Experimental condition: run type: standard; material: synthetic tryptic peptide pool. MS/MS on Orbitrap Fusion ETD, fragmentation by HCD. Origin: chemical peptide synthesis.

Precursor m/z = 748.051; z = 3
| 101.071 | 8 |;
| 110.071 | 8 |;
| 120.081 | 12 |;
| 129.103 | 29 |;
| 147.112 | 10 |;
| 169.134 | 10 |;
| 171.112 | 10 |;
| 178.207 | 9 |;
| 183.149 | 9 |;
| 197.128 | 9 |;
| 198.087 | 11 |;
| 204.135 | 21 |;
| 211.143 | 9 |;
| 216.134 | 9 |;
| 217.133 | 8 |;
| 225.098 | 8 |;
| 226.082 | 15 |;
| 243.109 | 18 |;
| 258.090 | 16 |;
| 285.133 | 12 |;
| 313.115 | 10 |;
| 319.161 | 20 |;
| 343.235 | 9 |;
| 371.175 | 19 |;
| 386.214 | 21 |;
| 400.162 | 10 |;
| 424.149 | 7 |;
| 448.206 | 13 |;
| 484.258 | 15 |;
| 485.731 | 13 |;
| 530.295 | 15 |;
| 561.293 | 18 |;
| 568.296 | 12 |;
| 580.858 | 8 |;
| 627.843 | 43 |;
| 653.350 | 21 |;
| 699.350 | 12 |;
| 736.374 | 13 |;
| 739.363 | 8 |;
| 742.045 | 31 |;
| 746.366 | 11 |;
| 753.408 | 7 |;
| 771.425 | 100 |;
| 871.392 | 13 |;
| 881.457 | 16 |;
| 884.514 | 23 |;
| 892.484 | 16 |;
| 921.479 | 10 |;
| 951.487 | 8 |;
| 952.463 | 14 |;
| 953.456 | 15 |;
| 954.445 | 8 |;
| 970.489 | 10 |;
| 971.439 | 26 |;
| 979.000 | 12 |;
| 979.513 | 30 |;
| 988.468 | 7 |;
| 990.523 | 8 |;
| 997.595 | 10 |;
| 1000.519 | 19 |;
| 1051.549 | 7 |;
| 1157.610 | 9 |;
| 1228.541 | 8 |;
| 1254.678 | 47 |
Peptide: QNSEGSASKVPC(cam)ILPIIEN(deam)GK
Confidence: 99%
Other possibilities: nothing close
Modifications: carbamidomethylation on C12 and deamidation on N19
Chemical formula: C95H160N26O34S
Monoisotopic mass: 2241.1311 Da
Order not shown by the fragments: Q1-N2, S3-E4, G5-V10, P15-I16
Peak identities: 101.071 -> a1 | 129.103 -> y1-H2O | 147.112 -> y1 | 169.134 -> int VP-CO | 183.149 -> int LP-CO | 197.128 -> int VP | 204.135 -> y2 | 211.143 -> int LP | 216.134 -> int SK | 225.098 -> b2-H2O | 226.082 -> b2-NH3 | 243.109 -> b2 | 258.090 -> int PC(cam) | 313.115 -> b3-NH3 | 319.161 -> y3 | 371.175 -> int PC(cam)I | 386.214 -> y7++ | 448.206 -> y4 | 484.258 -> int PC(cam)IL | 485.731 -> b10-H2O++ | 561.293 -> y5 | 568.296 -> int PIIEN(deam) | 627.843 -> y11++ | 736.374 -> b14++ | 742.045 -> parent-H2O+++ | 753.408 -> y7-H2O | 771.425 -> y7 | 871.392 -> b9-H2O | 884.514 -> y8 | 892.484 -> y17++ | 971.439 -> b10-NH3 | 988.468 -> b10 | 997.595 -> y9 | 1000.519 -> y19++ | 1157.610 -> y10 | 1228.541 -> b12-NH3 | 1254.678 -> y11